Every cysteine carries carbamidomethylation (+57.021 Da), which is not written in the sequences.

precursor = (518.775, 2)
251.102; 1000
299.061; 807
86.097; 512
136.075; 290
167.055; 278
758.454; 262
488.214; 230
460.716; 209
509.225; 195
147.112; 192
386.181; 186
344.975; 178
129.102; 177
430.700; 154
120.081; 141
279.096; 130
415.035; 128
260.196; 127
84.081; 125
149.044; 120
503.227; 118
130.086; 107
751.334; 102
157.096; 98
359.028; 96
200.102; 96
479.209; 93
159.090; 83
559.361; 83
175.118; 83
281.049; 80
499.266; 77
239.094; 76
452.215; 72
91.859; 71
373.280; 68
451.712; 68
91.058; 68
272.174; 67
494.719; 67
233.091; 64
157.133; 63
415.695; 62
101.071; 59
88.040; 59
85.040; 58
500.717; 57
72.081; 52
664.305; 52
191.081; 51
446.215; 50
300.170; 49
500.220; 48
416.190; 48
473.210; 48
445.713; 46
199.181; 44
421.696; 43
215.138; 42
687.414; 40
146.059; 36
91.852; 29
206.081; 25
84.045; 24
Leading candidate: DYAQWILK (confidence 0.99)
Modified residues: none; Calculated mass: 1035.5389 Da; Intensity explained: 44%; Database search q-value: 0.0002; Taxon: Saccharomyces cerevisiae; Precursor neutral mass: 1035.535 Da
Annotated peaks: a2 (251.10) | imm(L/I) (86.10) | imm(Y) (136.08) | y6 (758.45) | y1 (147.11) | internal AQW (386.18) | y1-H2O (129.10) | b2 (279.10) | y2 (260.20) | imm(K-NH3) (84.08) | y1-NH3 (130.09) | imm(W) (159.09) | y4 (559.36) | internal AQWI (499.27) | y3 (373.28) | imm(Q) (101.07) | a1 (88.04) | y5 (687.41) | imm(Q-NH3) (84.05)

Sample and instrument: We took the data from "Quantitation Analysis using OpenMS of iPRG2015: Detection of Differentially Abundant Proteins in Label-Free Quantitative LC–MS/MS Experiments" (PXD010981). The biological material was derived from Saccharomyces cerevisiae. Yeast tryptic digest (200 ng) spiked with six protein digests; reduced, iodoacetamide-alkylated, trypsin digested; 110 min C18 nanoLC gradient on Easy-nLC 1000; Q Exactive DDA top-10 HCD, profile mode. Sample details: strain: S288c (ATCC 204508); material: tryptic digest of whole cells with spiked-in protein digests; spike-in mixture: sample 1. The proteins were cleaved with trypsin. The measurements used Q Exactive as the mass spectrometer and HCD for fragmentation.